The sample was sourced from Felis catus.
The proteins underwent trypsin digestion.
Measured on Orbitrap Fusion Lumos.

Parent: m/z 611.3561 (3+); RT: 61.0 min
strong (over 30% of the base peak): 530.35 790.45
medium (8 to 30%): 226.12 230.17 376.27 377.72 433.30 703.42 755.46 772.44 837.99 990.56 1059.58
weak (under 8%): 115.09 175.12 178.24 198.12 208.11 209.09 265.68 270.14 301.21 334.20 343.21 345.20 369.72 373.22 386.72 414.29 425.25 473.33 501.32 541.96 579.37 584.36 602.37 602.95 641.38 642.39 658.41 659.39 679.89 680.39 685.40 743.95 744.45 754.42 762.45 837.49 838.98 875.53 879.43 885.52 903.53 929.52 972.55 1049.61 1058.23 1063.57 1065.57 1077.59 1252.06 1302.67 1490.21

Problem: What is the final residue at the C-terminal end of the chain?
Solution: K (lysine).

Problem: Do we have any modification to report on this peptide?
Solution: Yes, the peptide bears a TMT 6/10/11-plex tag on the N-terminus and a TMT 6/10/11-plex tag on K14.

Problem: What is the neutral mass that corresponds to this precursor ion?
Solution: 1831.046 Da, calculated as (m/z − 1.00728) × 3.

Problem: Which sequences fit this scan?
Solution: [TMT6plex]-ALSTTSISSPQPGK[TMT6plex], 0.99

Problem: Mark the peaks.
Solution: {"PQ-CO internal": 198.12, "PQ internal": 226.12, "whole tag": 230.17, "y3++": 265.68, "b1": 301.21, "y5-NH3++": 369.72, "y1": 376.27, "b2": 414.29, "y2": 433.30, "a3": 473.33, "b3": 501.32, "y3": 530.35, "b4-H2O": 584.36, "b4": 602.37, "y4-NH3": 641.38, "y4": 658.41, "b5-H2O": 685.40, "b5": 703.42, "y5": 755.46, "a6": 762.45, "b6-H2O": 772.44, "b6": 790.45, "a7": 875.53, "b7-H2O": 885.52, "b7": 903.53, "y7": 929.52, "b8-H2O": 972.55, "b8": 990.56, "a9": 1049.61, "b9-H2O": 1059.58, "b9": 1077.59}

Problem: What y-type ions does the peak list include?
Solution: y1, y2, y3, y4, y5 and y7.

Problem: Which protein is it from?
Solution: Drebrin like (A0ABI7X7M6), residues 350 to 363; the same sequence is also encoded elsewhere (other genes: 7).